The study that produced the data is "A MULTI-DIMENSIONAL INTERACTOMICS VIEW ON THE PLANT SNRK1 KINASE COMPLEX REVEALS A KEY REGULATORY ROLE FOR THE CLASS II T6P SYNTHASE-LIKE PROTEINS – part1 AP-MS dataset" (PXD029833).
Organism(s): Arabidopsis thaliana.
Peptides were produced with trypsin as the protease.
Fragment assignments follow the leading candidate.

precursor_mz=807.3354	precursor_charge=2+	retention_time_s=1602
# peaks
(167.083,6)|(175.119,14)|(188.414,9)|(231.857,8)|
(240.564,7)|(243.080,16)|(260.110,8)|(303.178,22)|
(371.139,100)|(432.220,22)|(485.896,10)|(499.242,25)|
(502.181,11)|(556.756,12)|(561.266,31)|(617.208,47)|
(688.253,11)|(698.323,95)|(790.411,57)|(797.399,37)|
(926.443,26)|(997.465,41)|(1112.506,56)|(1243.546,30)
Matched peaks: y(1) 175.119, b(2) 243.080, int. MQ 260.110, y(2) 303.178, b(3) 371.139, y(3) 432.220, y(8)^2+ 499.242, b(4) 502.181, y(9)^2+ 556.756, y(4) 561.266, b(5) 617.208, b(6) 688.253, y(5) 698.323, y(6) 797.399, y(7) 926.443, y(8) 997.465, y(9) 1112.506, y(10) 1243.546
Best hit: (pyro)-QMQMDAEVHEEQR (almost certain)
Formula: C64H100N20O25S2; Calculated monoisotopic mass: 1612.6610 Da; Matched intensity: 86%; Neutral mass: 1612.656 Da